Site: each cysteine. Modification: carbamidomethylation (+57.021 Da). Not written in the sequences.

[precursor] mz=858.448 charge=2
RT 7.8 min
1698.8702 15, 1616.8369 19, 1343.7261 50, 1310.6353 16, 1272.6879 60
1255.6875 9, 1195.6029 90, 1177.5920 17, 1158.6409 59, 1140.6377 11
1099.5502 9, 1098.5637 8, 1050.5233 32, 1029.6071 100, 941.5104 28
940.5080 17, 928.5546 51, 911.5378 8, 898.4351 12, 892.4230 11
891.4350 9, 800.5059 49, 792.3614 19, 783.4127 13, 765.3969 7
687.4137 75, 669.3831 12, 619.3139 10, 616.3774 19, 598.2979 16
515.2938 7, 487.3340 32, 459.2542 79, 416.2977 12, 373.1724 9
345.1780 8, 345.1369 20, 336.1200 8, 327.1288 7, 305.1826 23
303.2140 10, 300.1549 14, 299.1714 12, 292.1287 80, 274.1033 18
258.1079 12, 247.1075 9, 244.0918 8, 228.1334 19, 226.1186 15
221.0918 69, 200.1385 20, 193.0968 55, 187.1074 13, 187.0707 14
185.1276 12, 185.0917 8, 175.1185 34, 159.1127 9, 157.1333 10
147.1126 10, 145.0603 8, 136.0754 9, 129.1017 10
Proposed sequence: VSGEANETQIAEALKR
Conf.: firm, 99%
Chemical formula: C71H122N22O27
Intensity explained: 43%
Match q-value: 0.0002
Order taken from the database: V1-S2, G3-E4, Q9-I10
Peak annotations:
145.0603,int(SG)
157.1333,int(IA-CO)
159.1127,a2
175.1185,y1
185.1276,int(IA)
187.0707,int(GE)
187.1074,b2
226.1186,b3-H2O
244.0918,int(NE)
258.1079,int(GEA)
274.1033,int(SGE)
303.2140,y2
345.1780,a4
373.1724,b4
416.2977,y3
487.3340,y4
616.3774,y5
687.4137,y6
765.3969,y14^2
911.5378,y8-NH3
928.5546,y8
1029.6071,y9
1140.6377,y10-H2O
1158.6409,y10
1272.6879,y11
1343.7261,y12

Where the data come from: The proteins were cleaved with trypsin. Measured on Orbitrap Fusion Lumos.